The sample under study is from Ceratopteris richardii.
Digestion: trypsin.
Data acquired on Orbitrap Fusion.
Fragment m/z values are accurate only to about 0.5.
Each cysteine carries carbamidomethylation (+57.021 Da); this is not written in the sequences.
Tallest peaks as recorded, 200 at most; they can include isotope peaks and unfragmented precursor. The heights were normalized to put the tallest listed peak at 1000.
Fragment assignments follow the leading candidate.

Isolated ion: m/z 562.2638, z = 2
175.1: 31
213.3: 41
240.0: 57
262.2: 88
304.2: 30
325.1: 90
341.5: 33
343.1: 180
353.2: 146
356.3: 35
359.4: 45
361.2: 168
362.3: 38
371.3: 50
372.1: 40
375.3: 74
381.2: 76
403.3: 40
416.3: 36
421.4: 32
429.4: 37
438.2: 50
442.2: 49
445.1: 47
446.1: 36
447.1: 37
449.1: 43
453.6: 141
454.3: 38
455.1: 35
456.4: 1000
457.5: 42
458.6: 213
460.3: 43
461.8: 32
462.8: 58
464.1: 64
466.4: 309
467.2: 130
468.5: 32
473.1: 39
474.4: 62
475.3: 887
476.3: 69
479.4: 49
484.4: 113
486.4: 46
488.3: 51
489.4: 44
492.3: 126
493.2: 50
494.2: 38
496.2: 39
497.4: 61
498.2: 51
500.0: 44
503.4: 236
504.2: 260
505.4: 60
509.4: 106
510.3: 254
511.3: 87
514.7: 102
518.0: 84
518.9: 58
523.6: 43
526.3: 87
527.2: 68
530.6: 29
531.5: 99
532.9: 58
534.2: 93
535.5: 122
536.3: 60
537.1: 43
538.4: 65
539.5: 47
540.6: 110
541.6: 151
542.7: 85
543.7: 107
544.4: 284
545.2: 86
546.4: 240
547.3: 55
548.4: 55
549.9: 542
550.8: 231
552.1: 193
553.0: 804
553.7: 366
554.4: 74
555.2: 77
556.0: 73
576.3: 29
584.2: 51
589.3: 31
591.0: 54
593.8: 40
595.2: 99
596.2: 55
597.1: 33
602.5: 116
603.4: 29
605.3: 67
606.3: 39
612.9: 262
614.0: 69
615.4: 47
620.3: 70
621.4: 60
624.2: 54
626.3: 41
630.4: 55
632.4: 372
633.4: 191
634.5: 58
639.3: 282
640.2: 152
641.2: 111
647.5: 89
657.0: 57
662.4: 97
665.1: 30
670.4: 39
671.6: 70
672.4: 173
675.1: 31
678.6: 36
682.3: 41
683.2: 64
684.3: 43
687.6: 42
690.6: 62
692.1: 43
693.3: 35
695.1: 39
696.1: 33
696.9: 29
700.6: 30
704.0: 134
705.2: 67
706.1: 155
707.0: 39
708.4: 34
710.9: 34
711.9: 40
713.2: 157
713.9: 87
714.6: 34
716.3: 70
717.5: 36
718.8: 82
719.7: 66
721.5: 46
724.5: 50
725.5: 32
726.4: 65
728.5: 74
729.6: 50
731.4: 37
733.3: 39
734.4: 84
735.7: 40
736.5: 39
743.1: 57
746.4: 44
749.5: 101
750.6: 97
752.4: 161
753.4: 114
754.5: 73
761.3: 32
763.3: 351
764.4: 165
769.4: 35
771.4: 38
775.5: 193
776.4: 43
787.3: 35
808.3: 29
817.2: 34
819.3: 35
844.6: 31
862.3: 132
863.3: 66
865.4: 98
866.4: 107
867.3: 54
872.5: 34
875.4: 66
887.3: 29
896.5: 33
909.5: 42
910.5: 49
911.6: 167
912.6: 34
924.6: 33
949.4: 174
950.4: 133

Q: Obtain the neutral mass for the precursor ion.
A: 1122.513 Da, obtained as 2 × (m/z − 1.00728).

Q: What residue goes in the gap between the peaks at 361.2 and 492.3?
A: The gap is 131.1, which matches methionine (M), residue mass 131.0.

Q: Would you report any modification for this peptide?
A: None.

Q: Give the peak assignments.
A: y2 = 262.2; b3-18 = 343.1; b3 = 361.2; b3 M+1 = 362.3; y3 = 375.3; y7-18(2+) = 466.4; y7(2+) = 475.3; b4 = 492.3; b4 M+1 = 493.2; y4 = 504.2; y4 M+1 = 505.4; parent-18(2+) = 553.0; b5 = 620.3; y5 = 632.4; y5 M+1 = 633.4; y6 = 763.3; y6 M+1 = 764.4; b7 = 862.3; b7 M+1 = 863.3; y7 or b8 = 949.4

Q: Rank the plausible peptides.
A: SSWMQEISR
Confidence in the match: firm, 99%
Other contenders: nothing close